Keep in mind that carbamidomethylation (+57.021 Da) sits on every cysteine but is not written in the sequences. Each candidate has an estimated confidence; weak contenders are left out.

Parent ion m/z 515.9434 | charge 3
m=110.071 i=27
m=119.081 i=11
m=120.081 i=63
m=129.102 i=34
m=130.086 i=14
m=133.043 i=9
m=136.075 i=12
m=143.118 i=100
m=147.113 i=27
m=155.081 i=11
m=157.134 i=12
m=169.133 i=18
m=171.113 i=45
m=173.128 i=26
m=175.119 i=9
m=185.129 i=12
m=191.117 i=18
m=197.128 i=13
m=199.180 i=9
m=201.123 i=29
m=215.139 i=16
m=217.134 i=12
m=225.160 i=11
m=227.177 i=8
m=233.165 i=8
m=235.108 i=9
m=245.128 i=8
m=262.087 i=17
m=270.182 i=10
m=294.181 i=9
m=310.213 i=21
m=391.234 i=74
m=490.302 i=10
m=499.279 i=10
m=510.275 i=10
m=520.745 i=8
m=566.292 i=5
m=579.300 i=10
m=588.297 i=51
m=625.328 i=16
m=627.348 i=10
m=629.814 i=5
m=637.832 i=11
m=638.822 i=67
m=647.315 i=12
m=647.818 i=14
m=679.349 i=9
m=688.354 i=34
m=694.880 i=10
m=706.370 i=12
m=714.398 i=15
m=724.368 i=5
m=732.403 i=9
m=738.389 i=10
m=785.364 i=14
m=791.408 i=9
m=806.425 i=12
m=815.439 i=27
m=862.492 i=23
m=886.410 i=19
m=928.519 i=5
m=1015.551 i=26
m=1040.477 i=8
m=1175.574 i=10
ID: GLVTCSLTSHVPFK
Posterior probability: 0.99
Mods: only the fixed ones | Molecular formula: C69H112N18O20S | Error: +4.1 ppm | Intensity explained: 69% | Bonds covered: 11 of 13 | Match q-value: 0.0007 | Termini: one end was not made by the enzyme
Peak identities: 110.071 is H immonium; 120.081 is F immonium; 129.102 is y1-H2O+; 130.086 is y1-NH3+; 133.043 is C(cam) immonium; 143.118 is a2+; 147.113 is y1+; 169.133 is int(VP-CO); 171.113 is b2+; 173.128 is int(VT-CO); 197.128 is int(VP); 201.123 is int(VT); 215.139 is int(LT); 217.134 is int(PF-CO); 245.128 is int(PF); 262.087 is int(TC); 270.182 is b3+; 294.181 is y2+; 391.234 is y3+; 490.302 is y4+; 499.279 is y9-H2O++; 579.300 is y10-H2O++; 588.297 is y10++; 629.814 is y11-H2O++; 638.822 is y11++; 679.349 is y12-H2O++; 688.354 is y12++; 714.398 is y6+; 815.439 is y7+; 928.519 is y8+; 1015.551 is y9+; 1175.574 is y10+

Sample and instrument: Recorded for this sample: run type: standard; material: synthetic tryptic peptide pool. Acquisition: HCD on Orbitrap Fusion ETD. Origin: chemical peptide synthesis.